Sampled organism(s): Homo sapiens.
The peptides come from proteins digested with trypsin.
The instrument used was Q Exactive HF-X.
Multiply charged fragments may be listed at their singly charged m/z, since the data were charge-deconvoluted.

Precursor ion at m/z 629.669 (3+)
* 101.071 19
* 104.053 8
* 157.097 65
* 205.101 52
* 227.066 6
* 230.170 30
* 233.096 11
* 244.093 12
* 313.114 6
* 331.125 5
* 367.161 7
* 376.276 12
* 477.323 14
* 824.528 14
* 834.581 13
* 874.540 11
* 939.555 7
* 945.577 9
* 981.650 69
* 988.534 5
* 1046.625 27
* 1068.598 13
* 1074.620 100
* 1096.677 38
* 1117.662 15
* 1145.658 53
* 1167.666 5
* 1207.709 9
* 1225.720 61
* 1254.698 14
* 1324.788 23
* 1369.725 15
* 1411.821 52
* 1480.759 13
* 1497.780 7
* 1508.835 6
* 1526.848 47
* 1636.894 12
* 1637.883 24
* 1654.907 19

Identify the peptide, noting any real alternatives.
TMQDSVEDFK[TMT6plex]TK[TMT6plex] [0.99]

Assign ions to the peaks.
101.071: Imm-Q, 104.053: Imm-M, 205.101: a_2, 230.170: intact tag, 233.096: b_2, 244.093: int(QD), 313.114: int(QDS-H2O), 331.125: int(QDS), 376.276: y_1, 477.323: y_2, 834.581: y_3, 981.650: y_4, 1096.677: y_5, 1207.709: y_6-H2O, 1225.720: y_6, 1324.788: y_7, 1411.821: y_8, 1508.835: y_9-H2O, 1526.848: y_9, 1636.894: y_10-H2O, 1637.883: y_10-NH3, 1654.907: y_10

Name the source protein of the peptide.
Keratin, type II cytoskeletal 4 (KRT4, P19013), residues 215 to 226.

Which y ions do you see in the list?
y1, y2, y3, y4, y5, y6, y7, y8, y9 and y10.

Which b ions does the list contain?
b2.